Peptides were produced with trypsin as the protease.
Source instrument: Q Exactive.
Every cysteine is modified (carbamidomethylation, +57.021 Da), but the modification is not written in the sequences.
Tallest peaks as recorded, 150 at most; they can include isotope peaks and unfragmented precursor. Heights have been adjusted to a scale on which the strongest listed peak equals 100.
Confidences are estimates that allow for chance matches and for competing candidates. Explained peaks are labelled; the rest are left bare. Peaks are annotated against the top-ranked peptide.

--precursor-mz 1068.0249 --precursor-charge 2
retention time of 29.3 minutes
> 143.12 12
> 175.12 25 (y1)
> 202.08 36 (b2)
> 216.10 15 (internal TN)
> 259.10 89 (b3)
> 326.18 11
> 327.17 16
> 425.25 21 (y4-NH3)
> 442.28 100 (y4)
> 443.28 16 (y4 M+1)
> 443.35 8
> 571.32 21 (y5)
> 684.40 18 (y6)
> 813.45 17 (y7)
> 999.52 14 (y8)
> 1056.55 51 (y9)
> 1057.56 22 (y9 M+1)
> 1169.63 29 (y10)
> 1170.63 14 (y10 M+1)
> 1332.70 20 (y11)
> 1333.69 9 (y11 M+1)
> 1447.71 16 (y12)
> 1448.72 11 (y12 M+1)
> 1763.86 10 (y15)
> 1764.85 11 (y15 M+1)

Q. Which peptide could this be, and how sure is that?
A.
1. SNGITNTDYLGWEIEPGIR (prob. 0.99)

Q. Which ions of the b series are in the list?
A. b2 and b3.

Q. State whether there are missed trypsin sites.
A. None.